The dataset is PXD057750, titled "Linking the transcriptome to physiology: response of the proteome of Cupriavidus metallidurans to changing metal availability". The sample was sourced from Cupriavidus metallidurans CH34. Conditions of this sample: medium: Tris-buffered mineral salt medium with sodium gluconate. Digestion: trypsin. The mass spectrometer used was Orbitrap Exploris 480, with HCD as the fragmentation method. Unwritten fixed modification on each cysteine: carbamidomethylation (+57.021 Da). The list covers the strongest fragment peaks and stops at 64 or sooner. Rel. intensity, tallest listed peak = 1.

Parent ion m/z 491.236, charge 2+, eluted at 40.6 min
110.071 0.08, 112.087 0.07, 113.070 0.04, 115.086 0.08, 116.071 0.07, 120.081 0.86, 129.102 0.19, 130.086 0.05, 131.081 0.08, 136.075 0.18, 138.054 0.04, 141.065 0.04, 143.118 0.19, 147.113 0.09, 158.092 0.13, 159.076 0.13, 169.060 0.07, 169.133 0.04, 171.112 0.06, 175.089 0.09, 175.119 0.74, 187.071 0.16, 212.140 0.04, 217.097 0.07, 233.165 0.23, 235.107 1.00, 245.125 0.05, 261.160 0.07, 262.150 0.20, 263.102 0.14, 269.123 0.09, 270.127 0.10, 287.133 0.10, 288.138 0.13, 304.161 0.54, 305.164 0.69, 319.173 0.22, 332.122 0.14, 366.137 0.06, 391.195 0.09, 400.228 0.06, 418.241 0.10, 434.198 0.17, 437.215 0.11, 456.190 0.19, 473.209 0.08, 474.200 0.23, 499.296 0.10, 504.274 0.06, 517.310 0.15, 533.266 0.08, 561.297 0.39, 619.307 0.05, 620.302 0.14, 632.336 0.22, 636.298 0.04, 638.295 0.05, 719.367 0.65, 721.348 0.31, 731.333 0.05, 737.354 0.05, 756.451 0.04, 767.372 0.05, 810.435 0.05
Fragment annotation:
Imm-R-NH3 112.087
Imm-F 120.081
int SA-CO 131.081
int SA-H2O 141.065
int GI-CO 143.118
y1-NH3 158.092
int SA 159.076
int GI 171.112
y1 175.119
a2 235.107
y2-NH3 245.125
y2 262.150
b2 263.102
b3-H2O 332.122
y3 391.195
y4 504.274
y5 561.297
y6 632.336
y7 719.367
Ranking:
  DFSAGIESR | firm
Modifications: none
Calculated monoisotopic mass: 980.4563 Da
From protein: 2-hydroxy-3-oxopropionate reductase (Tartronate semialdehyde reductase) (garR, Q1LJI2)
Residues: 227-235
Neutral mass: 980.457 Da
Stretches of unproven order: D1-F2